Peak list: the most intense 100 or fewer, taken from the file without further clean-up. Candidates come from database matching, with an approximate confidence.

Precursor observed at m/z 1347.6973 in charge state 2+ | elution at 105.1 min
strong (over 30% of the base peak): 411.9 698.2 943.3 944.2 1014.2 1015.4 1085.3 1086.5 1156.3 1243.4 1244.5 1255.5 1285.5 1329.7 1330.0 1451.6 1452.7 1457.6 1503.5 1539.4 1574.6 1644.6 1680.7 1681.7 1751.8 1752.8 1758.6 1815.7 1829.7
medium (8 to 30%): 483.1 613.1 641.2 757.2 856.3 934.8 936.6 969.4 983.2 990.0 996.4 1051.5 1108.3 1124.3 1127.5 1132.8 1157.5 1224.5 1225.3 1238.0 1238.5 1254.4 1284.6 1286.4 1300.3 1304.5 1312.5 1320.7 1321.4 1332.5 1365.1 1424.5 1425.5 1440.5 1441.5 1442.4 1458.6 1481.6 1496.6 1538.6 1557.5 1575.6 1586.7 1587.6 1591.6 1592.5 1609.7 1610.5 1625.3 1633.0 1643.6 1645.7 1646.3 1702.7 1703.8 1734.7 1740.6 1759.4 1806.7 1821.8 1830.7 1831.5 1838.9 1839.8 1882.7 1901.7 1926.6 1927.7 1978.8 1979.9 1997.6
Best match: VNALIAVLAADGEDVSAAASSAGSAAPAPK (confidence 0.99)
PTMs: none | Molecular formula: C115H192N32O42 | Precursor error: -2.6 ppm | Intensity explained: 54% | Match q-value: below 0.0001 | Neutral mass: 2693.380 Da | Order taken from the database: V1-A9, D14-V15, S21-A22, S24-A25, P27-K30
Peak annotations: 1243.4 y15, 1680.7 b18, 943.3 y11, 1085.3 y13, 1014.2 y12, 1451.6 b15, 1244.5 y15 iso1, 1086.5 y13 iso1, 1829.7 y21, 1015.4 y12 iso1, 1681.7 b18 iso1, 944.2 y11 iso1, 1156.3 y14, 1758.6 y20, 698.2 y8, 1751.8 b19, 1452.7 b15 iso1, 411.9 y4, 1457.6 y17, 1830.7 y21 iso1, 1586.7 y18, 1458.6 y17 iso1, 483.1 y5, 1591.6 b17-H2O, 1978.8 b22-H2O, 1643.6 y19, 641.2 y7, 1759.4 y20 iso1, 1609.7 b17, 1979.9 b22-H2O iso1, 1587.6 y18 iso1, 1592.5 b17-H2O iso1, 1882.7 y22-H2O, 1838.9 b20, 1157.5 y14 iso1, 1538.6 b16, 856.3 y10, 1051.5 b11, 996.4 y12-H2O, 1839.8 b20 iso1, 1734.7 b19-NH3, 1821.8 b20-NH3

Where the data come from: Sample: Rhizobium cf. leguminosarum. Digestion enzyme: trypsin. Instrument = LTQ Orbitrap Elite; fragmentation = CID. Fragments were measured at unit resolution, so match them within 0.5 m/z.